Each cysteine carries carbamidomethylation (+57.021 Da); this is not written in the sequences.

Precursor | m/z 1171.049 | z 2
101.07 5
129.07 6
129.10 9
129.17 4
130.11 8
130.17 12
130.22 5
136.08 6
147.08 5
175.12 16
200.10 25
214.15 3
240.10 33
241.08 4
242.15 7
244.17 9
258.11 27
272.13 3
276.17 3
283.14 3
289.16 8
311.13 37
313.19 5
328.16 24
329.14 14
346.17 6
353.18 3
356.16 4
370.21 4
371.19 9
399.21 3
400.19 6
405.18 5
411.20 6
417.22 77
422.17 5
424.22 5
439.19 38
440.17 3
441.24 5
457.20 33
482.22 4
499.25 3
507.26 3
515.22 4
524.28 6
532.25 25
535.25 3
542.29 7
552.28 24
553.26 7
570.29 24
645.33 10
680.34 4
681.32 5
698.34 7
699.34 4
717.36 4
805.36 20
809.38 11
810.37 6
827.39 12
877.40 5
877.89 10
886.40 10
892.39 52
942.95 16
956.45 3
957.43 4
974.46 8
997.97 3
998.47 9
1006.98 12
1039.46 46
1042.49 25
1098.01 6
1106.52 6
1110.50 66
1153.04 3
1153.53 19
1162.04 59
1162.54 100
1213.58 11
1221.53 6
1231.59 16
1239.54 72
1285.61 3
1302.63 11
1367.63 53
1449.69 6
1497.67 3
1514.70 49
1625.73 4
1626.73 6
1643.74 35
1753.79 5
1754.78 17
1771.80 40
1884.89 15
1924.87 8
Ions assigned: y1 +R = 175.12; y2 +N = 289.16; y3 +Q = 417.22; y4 +D = 532.25; y5 +I = 645.33; y6 +C = 805.36; y7 +S = 892.39; y8 +F = 1039.46; y9 +A = 1110.50; y10 +E = 1239.54; y11 +K = 1367.63; y12 +F = 1514.70; y13 +E = 1643.74; y14 +Q = 1771.80; y14++ = 886.40; y15 +I = 1884.89; y15++ = 942.95; y16++ +Q = 1006.98; y17++ +A = 1042.49; y18++ +Q = 1106.52; b2 +EQ = 258.11; b3 +A = 329.14; b4 +Q = 457.20; b5 +I = 570.29; b6 +Q = 698.34; b7 +E = 827.39; b8 +F = 974.46; b10 +KE = 1231.59; b11 +A = 1302.63; b12 +F = 1449.69; b16 = 1924.87; y2-NH3 = 272.13; y3-H2O = 399.21; y3-NH3 = 400.19; y4-NH3 = 515.22; y10-H2O = 1221.53; y12-NH3 = 1497.67; y13-H2O = 1625.73; y14-H2O = 1753.79; y14-NH3 = 1754.78; y14-H2O++ = 877.40; y14-NH3++ = 877.89; y16-H2O++ = 997.97; y16-NH3++ = 998.47; y18-NH3++ = 1098.01; b2-H2O = 240.10; b2-NH3 = 241.08; b3-H2O = 311.13; b4-H2O = 439.19; b4-NH3 = 440.17; b5-H2O = 552.28; b5-NH3 = 553.26; b6-H2O = 680.34; b6-NH3 = 681.32; b7-H2O = 809.38; b8-H2O = 956.45; b8-NH3 = 957.43; b10-H2O = 1213.58; b11-NH3 = 1285.61; a5 = 542.29; prec-H2O++ = 1162.04; prec-NH3++ = 1162.54; internal QA = 200.10; internal QI-CO = 214.15; internal QI = 242.15; internal FK = 276.17; internal AQI = 313.19; internal QAQ = 328.16; internal IQE-H2O = 353.18; internal QIQ = 370.21; internal IQE = 371.19; internal QEF = 405.18; internal QAQI = 441.24; internal QIQE = 499.25; immonium Q = 101.07; y13-H2O isotope = 1626.73
What it could be:
  EQAQIQEFKEAFSCIDQNR	high, 99%
Chemical formula: C99H153N29O35S | Calculated mass: 2340.0805 Da | Intensity explained: 90% | Protein: Myosin regulatory light chain 2, atrial isoform (MYL7, Q01449) | Position in protein: 30-48 | Order not fixed by the main ion series: none

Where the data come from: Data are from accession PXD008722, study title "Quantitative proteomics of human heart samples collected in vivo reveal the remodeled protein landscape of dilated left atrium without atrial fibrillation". The sample was taken from Homo sapiens. Sample details: material: right atrium biopsy; clinical group: mitral valve regurgitation; fraction: 12. Protease: trypsin. Measured on Q Exactive (HCD).